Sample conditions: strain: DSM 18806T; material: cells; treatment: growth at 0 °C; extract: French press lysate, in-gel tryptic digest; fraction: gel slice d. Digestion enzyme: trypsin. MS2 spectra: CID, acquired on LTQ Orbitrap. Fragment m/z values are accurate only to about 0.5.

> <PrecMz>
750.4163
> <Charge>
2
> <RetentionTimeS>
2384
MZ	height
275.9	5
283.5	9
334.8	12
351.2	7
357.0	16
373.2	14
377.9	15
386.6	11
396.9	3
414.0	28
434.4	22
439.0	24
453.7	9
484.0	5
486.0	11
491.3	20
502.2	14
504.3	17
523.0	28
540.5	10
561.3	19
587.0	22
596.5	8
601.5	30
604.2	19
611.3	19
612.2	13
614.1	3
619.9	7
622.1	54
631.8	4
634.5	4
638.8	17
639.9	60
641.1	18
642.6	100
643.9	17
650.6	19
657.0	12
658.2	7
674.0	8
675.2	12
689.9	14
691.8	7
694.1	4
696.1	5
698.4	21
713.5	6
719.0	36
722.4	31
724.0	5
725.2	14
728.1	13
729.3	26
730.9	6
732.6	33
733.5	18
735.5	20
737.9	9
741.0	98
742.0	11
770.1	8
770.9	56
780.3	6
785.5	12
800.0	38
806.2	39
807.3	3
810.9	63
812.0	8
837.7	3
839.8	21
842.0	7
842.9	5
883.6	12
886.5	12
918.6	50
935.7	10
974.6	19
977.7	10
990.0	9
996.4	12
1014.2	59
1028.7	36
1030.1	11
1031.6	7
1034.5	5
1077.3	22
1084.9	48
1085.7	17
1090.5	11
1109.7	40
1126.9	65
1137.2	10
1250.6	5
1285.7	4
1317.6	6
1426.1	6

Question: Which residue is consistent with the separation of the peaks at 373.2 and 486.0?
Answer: Gap 112.8: leucine or isoleucine (L/I), residue mass 113.1.

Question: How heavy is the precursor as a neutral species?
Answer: 1498.818 Da, obtained as 2 × (m/z − 1.00728).

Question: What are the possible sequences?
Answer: VTTIGWIDQLPEK 0.95

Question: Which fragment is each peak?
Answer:
* 275.9 = y2
* 373.2 = y3
* 486.0 = y4
* 614.1 = y5
* 729.3 = y6
* 1028.7 = y8
* 1014.2 = b9
* 691.8 = y12-H2O++
* 396.9 = b4-H2O
* 996.4 = b9-H2O
* 741.0 = precursor-H2O++

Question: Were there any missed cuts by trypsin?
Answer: The peptide contains none.

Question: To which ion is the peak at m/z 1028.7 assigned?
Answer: The signal at m/z 1028.7 is annotated y8: the last 8 residues (WIDQLPEK), charge 1+.